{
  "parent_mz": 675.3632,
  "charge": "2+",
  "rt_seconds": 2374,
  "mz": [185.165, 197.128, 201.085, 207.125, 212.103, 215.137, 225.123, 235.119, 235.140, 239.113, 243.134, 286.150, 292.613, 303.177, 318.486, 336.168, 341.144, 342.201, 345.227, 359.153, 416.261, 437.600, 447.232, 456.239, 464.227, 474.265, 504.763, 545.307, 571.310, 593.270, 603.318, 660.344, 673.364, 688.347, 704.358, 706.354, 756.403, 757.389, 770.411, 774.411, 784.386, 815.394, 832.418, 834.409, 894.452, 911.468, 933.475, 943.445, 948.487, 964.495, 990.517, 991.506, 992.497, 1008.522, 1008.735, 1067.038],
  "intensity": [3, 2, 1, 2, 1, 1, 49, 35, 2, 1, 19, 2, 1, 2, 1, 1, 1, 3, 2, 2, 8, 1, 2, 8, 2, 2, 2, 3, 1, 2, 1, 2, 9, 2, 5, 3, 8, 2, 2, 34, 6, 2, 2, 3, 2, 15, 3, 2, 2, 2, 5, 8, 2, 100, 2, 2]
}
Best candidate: (+42.01)-SLVPHTQELQR
Confidence in the match: secure, 99%
Mods: acetylation on the N-terminus
Elemental formula: C58H96N18O19
Calculated monoisotopic mass: 1348.7099 Da
Error: +1.4 ppm
Explained intensity: 86%
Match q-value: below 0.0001
Source protein: Uncharacterized protein (LMXM_32_2460, E9B485)
Location: 2-12
Taxon: Leishmania mexicana
Precursor neutral mass: 1348.712 Da
Interpreted peaks:
mz,ion
197.128,VP internal
207.125,PH-CO internal
215.137,a_2
225.123,b_2-H2O
235.119,PH internal
239.113,HT internal
243.134,b_2
286.150,y_2-NH3
303.177,y_2
336.168,PHT internal
341.144,TQE-H2O internal
342.201,b_3
359.153,TQE internal
416.261,y_3
447.232,y_7-H2O 2+
456.239,y_7 2+
464.227,PHTQ internal
504.763,y_8 2+
545.307,y_4
593.270,PHTQE internal
673.364,y_5
706.354,PHTQEL internal
756.403,y_6-H2O
757.389,y_6-NH3
774.411,y_6
894.452,y_7-NH3
911.468,y_7
990.517,y_8-H2O
991.506,y_8-NH3
1008.522,y_8

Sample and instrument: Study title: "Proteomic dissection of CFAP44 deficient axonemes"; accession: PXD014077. The analysed material came from Leishmania mexicana MHOM/GT/2001/U1103. Cleaved with trypsin. The instrument was Q Exactive, and the fragmentation method was HCD.